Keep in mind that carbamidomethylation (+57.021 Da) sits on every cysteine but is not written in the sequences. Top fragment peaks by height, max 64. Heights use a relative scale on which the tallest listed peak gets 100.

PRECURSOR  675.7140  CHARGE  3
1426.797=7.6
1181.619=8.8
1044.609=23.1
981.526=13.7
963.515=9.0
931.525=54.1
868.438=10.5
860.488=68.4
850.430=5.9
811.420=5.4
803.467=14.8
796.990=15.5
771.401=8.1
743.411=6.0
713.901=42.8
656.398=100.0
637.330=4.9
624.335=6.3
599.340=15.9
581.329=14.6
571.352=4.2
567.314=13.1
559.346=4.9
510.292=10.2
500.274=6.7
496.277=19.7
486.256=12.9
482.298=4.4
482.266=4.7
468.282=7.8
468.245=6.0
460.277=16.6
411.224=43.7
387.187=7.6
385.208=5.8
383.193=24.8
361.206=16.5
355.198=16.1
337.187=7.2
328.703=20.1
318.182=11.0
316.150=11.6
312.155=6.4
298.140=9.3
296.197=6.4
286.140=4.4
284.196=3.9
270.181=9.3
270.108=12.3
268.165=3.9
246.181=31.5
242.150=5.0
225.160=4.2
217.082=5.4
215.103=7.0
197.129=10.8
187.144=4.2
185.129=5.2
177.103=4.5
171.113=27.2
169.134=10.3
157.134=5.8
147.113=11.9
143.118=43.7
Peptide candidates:
- GIVDTLPN(deam)GILAGFPVVDVK - 98%
PTMs: deamidation on N8
Theoretical neutral mass: 2024.1194 Da
Error: +0.4 ppm
Explained intensity: 85%
Protein match: Elongation factor G (fusA, Q0K611)
Position in protein: 553-572
Taxon: Cupriavidus necator
Precursor neutral mass: 2024.120 Da
Order taken from the database: G1-I2, P7-N8
Annotated peaks:
ion	m/z
y1 +K	147.113
y2 +V	246.181
y3 +D	361.206
y4 +V	460.277
y5 +V	559.346
y6 +P	656.398
y6(2+)	328.703
y7 +F	803.467
y8 +G	860.488
y9 +A	931.525
y10 +L	1044.609
y14	1426.797
y14(2+)	713.901
b2 +GI	171.113
b3 +V	270.181
b4 +D	385.208
b5 +T	486.256
b6 +L	599.340
b8 +PN(deam)	811.420
b9 +G	868.438
b10 +I	981.526
b5-H2O	468.245
b6-H2O	581.329
b9-H2O	850.430
b10-H2O	963.515
a2	143.118
LA-CO internal	157.134
PV-CO internal	169.134
LA internal	185.129
PV internal	197.129
VD internal	215.103
DT internal	217.082
LAG internal	242.150
PN(deam)G internal	270.108
GIL internal	284.196
N(deam)GI internal	286.140
PVV internal	296.197
VDT-H2O internal	298.140
VDT internal	316.150
LPN(deam)G internal	383.193
PVVD internal	411.224
PN(deam)GIL internal	496.277
PVVDV internal	510.292
PN(deam)GILA internal	567.314

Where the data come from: The sample material stems from Cupriavidus necator H16. Experimental condition: strain: H16 (DSM 428); genome: GCA_000009285.2; material: whole cells; setting: chemostat steady state; medium: minimal medium, ammonium limitation (fructose carbon source); dilution rate: 0.25 per hour. The digestion used trypsin. MS instrument: Q Exactive HF | fragmentation: HCD.